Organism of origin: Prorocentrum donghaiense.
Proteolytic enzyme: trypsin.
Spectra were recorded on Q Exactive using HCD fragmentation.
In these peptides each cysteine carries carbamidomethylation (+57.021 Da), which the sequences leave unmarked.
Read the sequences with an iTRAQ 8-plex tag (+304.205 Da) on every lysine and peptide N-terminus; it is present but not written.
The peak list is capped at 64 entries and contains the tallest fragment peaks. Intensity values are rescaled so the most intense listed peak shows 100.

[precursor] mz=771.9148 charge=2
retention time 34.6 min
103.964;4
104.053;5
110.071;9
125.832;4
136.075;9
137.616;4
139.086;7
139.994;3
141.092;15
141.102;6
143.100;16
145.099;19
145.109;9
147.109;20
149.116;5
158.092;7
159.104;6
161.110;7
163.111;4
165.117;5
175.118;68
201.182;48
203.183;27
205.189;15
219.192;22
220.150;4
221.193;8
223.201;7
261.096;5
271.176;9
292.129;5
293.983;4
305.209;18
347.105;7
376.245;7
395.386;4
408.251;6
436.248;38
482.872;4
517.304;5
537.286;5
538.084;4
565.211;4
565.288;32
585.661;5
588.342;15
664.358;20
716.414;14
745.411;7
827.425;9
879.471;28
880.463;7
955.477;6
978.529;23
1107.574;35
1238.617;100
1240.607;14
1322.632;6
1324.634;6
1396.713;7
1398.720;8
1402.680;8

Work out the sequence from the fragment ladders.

The precursor ion at m/z 771.9148 carries charge 2+, so its neutral mass is 1541.815 Da.

y ladder, read from the C-terminal end, beginning with water plus a proton (19.018):
y1 175.118: +156.100 = R
y 517.304: +342.186 = tentatively R + W, order unknown
y 588.342: +71.038 = A
y 716.414: +128.072 = Q
y 879.471: +163.057 = Y
y 978.529: +99.058 = V
y 1107.574: +129.045 = E
From the last y ion up to MH+: 435.25 = M with the terminal +304.21

The b ions, taken from the N-terminus, build up from a proton (1.007):
b1 436.248: +435.241 = M with the terminal +304.21
b2 565.288: +129.040 = E
b3 664.358: +99.070 = V
b4 827.425: +163.067 = Y
b5 955.477: +128.052 = Q

That gives MEVYQA<342.186>R; these steps do not settle the rest.

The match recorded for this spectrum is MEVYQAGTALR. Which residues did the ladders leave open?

Gap 342.186 -> GTAL (342.190)
Total: 1541.818 Da calculated, 1541.815 Da from the precursor.

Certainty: very high, 99%
Assignments: 175.118 y1, 517.304 y5, 588.342 y6, 716.414 y7, 879.471 y8, 978.529 y9, 1107.574 y10, 436.248 b1, 565.288 b2, 664.358 b3, 827.425 b4, 955.477 b5, 158.092 y1-NH3, 271.176 y2-NH3, 1238.617 b9-NH3, 408.251 a1, 537.286 a2, 292.129 internal-YQ, 104.053 M immonium, 136.075 Y immonium, 305.209 cleaved tag